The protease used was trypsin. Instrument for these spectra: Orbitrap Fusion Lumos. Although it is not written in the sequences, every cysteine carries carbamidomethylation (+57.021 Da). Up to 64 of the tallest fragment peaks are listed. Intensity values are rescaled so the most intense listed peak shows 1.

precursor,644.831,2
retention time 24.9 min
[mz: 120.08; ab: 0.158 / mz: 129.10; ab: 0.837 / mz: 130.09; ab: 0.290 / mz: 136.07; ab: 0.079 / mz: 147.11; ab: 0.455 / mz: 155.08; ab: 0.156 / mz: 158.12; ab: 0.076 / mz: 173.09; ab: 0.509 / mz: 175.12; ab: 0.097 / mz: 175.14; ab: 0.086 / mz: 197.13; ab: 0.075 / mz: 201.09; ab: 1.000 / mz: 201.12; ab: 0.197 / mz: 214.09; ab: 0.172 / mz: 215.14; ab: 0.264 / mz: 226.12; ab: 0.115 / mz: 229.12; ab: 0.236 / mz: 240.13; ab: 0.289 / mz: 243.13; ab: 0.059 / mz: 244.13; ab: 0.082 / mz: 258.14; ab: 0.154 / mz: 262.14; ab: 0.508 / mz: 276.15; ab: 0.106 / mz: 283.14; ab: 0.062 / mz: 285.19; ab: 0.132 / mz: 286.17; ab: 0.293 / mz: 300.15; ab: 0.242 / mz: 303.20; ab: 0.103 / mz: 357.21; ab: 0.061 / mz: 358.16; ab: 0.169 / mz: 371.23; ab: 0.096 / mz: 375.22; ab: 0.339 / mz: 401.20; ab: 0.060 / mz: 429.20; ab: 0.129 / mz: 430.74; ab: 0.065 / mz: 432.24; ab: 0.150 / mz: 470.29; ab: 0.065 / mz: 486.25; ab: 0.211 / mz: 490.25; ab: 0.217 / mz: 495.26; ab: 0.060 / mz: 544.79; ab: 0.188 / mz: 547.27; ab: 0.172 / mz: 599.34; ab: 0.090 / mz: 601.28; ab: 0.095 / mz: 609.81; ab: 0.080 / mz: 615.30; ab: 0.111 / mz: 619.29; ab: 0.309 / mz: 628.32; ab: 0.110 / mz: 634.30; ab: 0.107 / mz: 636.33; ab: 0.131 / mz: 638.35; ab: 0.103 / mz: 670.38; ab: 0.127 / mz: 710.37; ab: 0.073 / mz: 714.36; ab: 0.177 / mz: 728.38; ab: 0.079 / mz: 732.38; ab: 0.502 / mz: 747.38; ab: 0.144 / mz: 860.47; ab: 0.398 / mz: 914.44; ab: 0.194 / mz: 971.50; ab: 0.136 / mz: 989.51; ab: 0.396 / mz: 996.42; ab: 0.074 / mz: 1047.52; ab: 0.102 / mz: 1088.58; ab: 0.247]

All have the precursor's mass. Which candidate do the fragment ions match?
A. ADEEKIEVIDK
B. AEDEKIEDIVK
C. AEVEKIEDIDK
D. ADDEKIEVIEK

Which one? C, AEVEKIEDIDK. The b and y ions that match come to 4 for A, 4 for B, 17 for C and 2 for D.

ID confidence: 99%
Ion assignments:
- y1, 147.11
- y2, 262.14
- y3, 375.22
- y4, 490.25
- y5, 619.29
- y6, 732.38
- y7, 860.47
- y7++, 430.74
- y8, 989.51
- y8++, 495.26
- y9, 1088.58
- y9++, 544.79
- b2, 201.09
- b3, 300.15
- b4, 429.20
- b6, 670.38
- b8, 914.44
- y1-H2O, 129.10
- y1-NH3, 130.09
- y2-H2O, 244.13
- y3-H2O, 357.21
- y5-H2O, 601.28
- y6-H2O, 714.36
- y8-H2O, 971.50
- y8-H2O++, 486.25
- a2, 173.09
- a4, 401.20
- int EV-CO, 201.12
- int IE-CO, 215.14
- int EV, 229.12
- int EK-H2O, 240.13
- int IE, 243.13
- int EK, 258.14
- int EVE, 358.16
- int EKI, 371.23
- int VEKI, 470.29